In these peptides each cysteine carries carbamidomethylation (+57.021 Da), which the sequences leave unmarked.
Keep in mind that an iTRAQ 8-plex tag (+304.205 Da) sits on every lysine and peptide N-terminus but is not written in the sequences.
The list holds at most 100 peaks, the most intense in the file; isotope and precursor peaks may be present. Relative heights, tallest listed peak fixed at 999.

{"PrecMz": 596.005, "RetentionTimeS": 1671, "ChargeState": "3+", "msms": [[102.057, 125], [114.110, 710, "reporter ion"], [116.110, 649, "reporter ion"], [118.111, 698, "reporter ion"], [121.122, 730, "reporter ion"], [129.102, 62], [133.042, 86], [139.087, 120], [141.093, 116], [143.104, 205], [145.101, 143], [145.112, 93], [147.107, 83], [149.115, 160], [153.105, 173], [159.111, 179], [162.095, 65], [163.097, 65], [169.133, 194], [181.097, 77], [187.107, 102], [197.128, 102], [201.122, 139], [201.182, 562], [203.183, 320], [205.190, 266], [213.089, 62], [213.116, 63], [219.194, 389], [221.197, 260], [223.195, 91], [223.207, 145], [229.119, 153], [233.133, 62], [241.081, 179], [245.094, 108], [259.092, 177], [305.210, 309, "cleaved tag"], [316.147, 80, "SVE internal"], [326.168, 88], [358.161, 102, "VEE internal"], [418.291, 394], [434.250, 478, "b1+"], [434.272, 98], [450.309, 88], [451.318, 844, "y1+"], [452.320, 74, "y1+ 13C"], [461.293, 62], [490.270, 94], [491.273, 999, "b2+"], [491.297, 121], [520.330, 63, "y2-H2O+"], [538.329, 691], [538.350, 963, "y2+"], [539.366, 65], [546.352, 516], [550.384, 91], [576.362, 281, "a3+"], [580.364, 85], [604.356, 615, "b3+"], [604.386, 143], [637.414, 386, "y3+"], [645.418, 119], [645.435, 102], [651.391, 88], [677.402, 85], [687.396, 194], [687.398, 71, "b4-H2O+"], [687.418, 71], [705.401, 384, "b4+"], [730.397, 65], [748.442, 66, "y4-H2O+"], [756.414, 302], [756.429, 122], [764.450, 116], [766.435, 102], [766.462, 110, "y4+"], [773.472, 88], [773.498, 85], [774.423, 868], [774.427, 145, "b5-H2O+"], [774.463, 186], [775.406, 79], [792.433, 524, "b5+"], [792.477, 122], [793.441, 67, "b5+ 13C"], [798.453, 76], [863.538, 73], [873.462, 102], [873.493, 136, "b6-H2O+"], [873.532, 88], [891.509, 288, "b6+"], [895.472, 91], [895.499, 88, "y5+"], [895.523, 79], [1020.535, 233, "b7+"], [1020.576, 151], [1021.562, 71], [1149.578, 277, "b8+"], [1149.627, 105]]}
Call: EGLTSVEEVSK
Reliability: 99%
Mods: only the fixed ones | Monoisotopic mass: 1784.9981 Da | Cleavages seen: 10 of 10 | Protein: Plectin (PYGM, A0ABI7VTX6) | Location: 4299-4309 | Taxon: Felis catus | Precursor neutral mass: 1784.993 Da

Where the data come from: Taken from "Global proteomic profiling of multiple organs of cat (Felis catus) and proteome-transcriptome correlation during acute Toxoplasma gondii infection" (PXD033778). Organism: Felis catus. Recorded for this sample: time: 7 days post-infection. Protease used: trypsin. The instrument was TripleTOF 5600.